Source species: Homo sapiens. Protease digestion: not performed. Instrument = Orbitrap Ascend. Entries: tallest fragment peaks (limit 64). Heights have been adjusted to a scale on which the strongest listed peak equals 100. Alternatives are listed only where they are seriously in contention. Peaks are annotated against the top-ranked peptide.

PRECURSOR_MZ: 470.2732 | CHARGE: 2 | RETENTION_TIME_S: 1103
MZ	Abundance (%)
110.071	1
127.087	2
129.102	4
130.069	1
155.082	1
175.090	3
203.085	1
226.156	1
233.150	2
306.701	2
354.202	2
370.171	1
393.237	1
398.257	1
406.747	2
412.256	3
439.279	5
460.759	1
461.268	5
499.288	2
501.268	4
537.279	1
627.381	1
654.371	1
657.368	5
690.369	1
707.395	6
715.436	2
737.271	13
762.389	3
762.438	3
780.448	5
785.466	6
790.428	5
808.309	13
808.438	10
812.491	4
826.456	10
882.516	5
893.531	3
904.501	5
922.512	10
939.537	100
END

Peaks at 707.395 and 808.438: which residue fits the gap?
Gap: 101.043 | Match: threonine (T) | Residue mass: 101.048

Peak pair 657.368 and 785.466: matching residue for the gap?
The spacing of 128.098 matches lysine (K), whose residue mass is 128.095.

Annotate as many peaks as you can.
precursor 939.537, b8 808.438, b7 707.395, y7 785.466, b8-H2O 790.428, y6 657.368, y8 882.516, b4 439.279, a8 780.448, precursor-H2O 2+ 461.268, y5 501.268, y2 233.150, a2 127.087, b7 2+ 354.202, b2 155.082, y7 2+ 393.237, b7-NH3 690.369, internal PGNT 370.171

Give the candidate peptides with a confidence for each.
#1 GPKRPGNTL | 0.99

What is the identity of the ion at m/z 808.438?
The ion b8 accounts for m/z 808.438: the first 8 residues (GPKRPGNT), charge 1+.

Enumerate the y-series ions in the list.
y2, y5, y6, y7 and y8.